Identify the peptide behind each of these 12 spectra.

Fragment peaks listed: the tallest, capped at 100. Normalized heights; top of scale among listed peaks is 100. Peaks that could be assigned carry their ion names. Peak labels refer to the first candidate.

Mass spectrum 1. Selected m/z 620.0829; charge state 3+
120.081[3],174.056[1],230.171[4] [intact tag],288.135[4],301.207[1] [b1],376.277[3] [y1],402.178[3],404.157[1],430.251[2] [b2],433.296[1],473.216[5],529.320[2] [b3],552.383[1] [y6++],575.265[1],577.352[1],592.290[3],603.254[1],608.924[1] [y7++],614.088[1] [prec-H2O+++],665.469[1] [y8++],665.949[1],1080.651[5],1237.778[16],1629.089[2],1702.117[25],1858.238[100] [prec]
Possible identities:
- (+229.16)-AEVILGSIIK(+229.16)K(+229.16), 0.90

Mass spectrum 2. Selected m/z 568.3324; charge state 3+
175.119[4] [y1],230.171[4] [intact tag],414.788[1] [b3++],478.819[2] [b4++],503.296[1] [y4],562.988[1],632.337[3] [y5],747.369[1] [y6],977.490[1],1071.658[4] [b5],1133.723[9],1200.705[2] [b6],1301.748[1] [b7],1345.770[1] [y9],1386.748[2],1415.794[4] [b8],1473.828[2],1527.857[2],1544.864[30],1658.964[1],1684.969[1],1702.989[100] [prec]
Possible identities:
- (+229.16)-QK(+229.16)LQDETNLR, 0.90

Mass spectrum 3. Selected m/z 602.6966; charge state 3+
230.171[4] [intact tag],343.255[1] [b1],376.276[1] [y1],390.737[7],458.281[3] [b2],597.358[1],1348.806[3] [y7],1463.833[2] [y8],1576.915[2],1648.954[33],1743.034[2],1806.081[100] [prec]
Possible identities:
- (+229.16)-LDC(+71.04)AQLK(+229.16)EK(+229.16), 0.90

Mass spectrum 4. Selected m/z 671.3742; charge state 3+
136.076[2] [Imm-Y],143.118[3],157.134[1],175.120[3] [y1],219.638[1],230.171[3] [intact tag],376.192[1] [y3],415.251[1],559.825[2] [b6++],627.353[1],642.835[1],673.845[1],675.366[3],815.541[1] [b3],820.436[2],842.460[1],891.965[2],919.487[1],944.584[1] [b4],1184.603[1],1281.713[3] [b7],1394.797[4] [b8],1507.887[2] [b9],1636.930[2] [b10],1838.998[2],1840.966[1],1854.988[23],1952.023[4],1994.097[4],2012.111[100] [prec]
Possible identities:
- (+229.16)-VK(+229.16)EESSYLLESNR, 0.90

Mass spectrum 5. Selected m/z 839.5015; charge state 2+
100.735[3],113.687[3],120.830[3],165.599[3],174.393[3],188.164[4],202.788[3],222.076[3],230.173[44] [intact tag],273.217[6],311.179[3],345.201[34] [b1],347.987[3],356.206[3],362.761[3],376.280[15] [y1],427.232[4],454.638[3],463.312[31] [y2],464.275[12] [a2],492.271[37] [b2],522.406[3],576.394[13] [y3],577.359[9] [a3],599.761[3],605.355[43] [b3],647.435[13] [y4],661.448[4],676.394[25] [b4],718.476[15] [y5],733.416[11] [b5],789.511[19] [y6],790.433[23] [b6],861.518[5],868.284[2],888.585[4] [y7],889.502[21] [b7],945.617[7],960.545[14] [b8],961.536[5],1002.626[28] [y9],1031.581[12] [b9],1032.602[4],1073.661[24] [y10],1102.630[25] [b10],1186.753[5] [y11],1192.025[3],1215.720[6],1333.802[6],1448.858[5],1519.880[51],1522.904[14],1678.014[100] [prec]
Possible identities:
- (+229.16)-DFLAGGVAAAISK(+229.16), 0.99

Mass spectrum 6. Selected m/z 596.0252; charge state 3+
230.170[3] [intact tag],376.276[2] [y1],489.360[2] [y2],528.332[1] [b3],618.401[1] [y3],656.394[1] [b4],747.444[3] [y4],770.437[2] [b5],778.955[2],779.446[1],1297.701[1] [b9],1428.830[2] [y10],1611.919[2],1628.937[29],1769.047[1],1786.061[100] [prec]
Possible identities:
- (+229.16)-QGLQNLREEIK(+229.16), 0.90

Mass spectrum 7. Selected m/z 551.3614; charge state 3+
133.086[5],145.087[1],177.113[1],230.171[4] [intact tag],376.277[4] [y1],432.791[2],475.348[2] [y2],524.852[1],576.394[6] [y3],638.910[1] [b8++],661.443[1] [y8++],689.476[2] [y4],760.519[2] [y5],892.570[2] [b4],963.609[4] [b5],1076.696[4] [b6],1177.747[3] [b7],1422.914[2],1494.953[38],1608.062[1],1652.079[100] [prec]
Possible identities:
- (+229.16)-TK(+229.16)GFAITVK(+229.16), 0.99

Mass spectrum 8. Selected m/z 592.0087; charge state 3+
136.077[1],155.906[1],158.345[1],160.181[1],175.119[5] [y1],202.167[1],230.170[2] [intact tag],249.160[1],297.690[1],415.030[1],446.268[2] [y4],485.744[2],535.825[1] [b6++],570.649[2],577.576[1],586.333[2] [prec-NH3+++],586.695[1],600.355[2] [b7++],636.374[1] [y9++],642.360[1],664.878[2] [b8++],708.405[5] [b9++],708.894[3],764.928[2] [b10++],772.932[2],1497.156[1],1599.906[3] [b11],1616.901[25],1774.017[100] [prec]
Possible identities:
- (+229.16)-EGSPLK(+229.16)EESLAR, 0.90

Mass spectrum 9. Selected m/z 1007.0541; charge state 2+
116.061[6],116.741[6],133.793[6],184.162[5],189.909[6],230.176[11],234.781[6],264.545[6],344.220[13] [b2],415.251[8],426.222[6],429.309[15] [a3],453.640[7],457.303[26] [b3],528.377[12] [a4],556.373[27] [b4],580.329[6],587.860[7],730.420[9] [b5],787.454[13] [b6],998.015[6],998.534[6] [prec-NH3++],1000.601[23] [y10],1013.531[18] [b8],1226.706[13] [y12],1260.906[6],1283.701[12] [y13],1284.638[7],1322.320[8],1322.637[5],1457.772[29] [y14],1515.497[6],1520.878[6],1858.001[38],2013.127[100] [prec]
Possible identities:
- (+229.16)-GGLVC(+71.04)GPEPLVAGSTLSR, 0.90

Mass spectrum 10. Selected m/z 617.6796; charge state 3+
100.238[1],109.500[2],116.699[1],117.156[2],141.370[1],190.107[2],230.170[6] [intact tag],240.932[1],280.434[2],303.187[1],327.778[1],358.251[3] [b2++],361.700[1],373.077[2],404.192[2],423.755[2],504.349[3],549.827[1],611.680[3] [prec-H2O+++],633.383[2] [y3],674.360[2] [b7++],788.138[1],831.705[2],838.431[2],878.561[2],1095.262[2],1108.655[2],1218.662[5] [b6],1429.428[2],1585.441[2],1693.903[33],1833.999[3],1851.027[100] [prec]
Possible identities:
- (+229.16)-K(+229.16)QMQEDEQK(+229.16), 0.90

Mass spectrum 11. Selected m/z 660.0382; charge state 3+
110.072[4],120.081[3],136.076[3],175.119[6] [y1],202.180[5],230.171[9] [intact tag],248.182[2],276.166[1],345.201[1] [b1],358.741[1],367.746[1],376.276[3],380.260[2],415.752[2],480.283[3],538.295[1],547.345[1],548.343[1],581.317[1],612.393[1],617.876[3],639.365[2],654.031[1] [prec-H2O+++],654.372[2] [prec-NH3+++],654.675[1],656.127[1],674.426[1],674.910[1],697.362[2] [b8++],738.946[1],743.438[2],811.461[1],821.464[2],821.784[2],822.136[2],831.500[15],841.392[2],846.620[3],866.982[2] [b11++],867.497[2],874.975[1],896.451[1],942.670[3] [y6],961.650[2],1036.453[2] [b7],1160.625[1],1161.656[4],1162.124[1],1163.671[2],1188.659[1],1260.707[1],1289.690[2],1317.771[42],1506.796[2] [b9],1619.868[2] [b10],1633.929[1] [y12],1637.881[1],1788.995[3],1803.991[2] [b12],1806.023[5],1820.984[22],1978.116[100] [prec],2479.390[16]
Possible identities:
- (+229.16)-DSVSC(+71.04)EDK(+229.16)LILAR, 0.90

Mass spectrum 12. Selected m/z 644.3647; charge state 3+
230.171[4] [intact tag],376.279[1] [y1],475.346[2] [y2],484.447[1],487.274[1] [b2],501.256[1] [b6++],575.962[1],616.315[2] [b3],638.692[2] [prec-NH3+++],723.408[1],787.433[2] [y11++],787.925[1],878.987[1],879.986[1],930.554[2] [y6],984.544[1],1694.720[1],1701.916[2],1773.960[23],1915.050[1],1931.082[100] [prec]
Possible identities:
- (+229.16)-QEETQRPVQMVK(+229.16), 0.90

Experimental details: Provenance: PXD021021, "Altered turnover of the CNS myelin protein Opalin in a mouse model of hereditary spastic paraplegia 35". Sample from Mus musculus. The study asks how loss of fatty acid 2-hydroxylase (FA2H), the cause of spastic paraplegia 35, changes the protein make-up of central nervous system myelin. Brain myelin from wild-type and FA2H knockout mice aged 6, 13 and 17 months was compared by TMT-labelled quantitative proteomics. The protease used was trypsin. Mass spectrometer used: LTQ Orbitrap Velos. Multiply charged fragments may be listed at their singly charged m/z, since the data were charge-deconvoluted.